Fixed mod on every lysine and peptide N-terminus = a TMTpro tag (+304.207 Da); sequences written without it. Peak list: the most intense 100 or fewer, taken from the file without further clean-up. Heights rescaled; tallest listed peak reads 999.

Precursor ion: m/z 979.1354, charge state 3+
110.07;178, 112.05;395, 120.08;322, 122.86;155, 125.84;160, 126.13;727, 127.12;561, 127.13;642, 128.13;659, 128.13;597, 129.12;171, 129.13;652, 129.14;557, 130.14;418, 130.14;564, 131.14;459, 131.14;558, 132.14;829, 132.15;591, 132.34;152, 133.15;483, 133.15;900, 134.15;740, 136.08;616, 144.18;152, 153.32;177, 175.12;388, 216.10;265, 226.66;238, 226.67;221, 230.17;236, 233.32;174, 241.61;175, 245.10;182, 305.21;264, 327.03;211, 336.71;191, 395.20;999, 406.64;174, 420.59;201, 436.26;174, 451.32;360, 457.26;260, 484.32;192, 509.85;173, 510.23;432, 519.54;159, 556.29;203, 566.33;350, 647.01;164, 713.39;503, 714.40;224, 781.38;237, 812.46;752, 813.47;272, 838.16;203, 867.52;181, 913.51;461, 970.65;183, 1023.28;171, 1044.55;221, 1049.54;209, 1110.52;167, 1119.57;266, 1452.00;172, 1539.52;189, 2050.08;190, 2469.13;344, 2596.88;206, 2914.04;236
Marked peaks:
mz,ion
175.12,y1 +R
395.20,y3 +GY
566.33,b3 +GFG
713.39,b4 +F
812.46,b5 +V
913.51,b6 +T
120.08,immonium F
136.08,immonium Y
305.21,intact tag
126.13,reporter
127.12,reporter
127.13,reporter
128.13,reporter
128.13,reporter
129.13,reporter
129.14,reporter
130.14,reporter
130.14,reporter
131.14,reporter
131.14,reporter
132.14,reporter
132.15,reporter
133.15,reporter
133.15,reporter
134.15,reporter
714.40,b4 13C
813.47,b5 13C
Sequence: GFGFVTM[Oxidation]TNYDEAAM[Oxidation]AIASLNGYR (good)
Modified residues: oxidation on M7 and oxidation on M15 | Molecular formula: C123[13C]7H196N30[15N]2O41S2 | Calculated monoisotopic mass: 2934.3853 Da | Precursor mass error: -0.3 ppm | Matched intensity: 62% | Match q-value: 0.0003 | Measured neutral mass: 2934.384 Da

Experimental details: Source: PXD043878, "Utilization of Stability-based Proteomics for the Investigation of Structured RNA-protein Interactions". This one is from Homo sapiens. The sample: strain: LNCaP; material: nuclear lysate. Protein digestion was performed with trypsin. Spectra were acquired by HCD fragmentation; the instrument was Orbitrap Exploris 480.